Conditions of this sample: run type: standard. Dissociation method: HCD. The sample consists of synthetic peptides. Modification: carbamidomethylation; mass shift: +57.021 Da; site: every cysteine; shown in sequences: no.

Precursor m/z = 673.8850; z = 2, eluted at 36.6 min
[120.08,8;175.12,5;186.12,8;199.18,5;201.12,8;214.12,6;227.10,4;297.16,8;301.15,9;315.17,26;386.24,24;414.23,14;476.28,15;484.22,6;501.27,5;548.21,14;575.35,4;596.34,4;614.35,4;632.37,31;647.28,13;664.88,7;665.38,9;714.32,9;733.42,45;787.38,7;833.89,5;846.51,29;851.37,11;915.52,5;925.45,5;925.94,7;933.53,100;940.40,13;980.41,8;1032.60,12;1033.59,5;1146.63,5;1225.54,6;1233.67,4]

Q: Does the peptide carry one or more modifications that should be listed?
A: Negative.

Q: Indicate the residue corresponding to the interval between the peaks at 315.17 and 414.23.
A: The match is valine (V): gap 99.06, residue mass 99.07.

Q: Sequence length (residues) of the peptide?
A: 13 amino acid residues.

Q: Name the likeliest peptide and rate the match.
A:
- LSNVSLTGVSTIR, probability 99%

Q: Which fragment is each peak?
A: {"933.53": "y9", "733.42": "y7", "632.37": "y6", "846.51": "y8", "315.17": "b3", "386.24": "a4", "476.28": "y4", "414.23": "b4", "1032.60": "y10", "301.15": "SNV internal", "665.38": "precursor-NH3^2+", "297.16": "b3-H2O", "186.12": "NV-CO internal", "201.12": "b2", "664.88": "precursor-H2O^2+", "214.12": "NV internal", "175.12": "y1", "1146.63": "y11", "501.27": "b5", "915.52": "y9-H2O", "614.35": "b6", "575.35": "y5", "596.34": "b6-H2O", "1233.67": "y12"}